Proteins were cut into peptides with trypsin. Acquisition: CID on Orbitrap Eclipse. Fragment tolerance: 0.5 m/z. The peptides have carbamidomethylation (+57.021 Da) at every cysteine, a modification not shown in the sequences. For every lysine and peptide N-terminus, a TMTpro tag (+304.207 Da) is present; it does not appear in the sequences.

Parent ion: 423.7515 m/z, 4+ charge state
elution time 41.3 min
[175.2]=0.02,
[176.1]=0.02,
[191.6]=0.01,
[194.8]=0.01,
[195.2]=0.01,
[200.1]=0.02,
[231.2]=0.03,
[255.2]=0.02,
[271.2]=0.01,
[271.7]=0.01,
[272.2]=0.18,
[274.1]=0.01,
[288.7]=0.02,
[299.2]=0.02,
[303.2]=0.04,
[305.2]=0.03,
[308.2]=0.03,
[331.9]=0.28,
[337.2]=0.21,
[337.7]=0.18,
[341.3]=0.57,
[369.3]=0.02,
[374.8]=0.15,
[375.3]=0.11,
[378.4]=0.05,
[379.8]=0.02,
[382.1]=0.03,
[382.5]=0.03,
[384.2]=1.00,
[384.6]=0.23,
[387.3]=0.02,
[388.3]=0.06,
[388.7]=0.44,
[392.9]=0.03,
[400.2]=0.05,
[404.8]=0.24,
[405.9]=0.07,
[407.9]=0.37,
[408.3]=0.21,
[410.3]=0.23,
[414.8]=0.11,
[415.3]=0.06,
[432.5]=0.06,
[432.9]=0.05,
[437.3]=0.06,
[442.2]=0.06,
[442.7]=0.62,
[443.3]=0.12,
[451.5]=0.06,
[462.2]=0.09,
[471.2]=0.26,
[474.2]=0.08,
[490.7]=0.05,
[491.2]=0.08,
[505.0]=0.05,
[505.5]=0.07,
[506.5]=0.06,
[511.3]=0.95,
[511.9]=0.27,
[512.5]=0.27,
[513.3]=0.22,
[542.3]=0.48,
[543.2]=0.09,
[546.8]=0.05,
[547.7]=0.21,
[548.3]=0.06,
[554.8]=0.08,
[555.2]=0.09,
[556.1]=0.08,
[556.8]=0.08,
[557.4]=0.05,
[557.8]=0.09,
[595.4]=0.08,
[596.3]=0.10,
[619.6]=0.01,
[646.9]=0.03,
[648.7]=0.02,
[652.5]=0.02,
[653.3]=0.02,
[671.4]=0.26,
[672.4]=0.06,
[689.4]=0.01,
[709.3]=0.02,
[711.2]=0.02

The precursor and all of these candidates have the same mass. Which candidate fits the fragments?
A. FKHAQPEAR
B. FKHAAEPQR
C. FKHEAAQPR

FKHEAAQPR, choice C. b and y ion matches: 10 for A, 12 for B and 17 for C.

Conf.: almost certain
Interpreted peaks:
  175.2 y1
  272.2 y2
  384.2 b4³⁺
  400.2 y3
  404.8 y7²⁺
  407.9 b5³⁺
  442.7 b2²⁺
  471.2 y4
  511.3 b3²⁺
  542.3 y5
  543.2 y5+i
  646.9 b6²⁺
  671.4 y6
  672.4 y6+i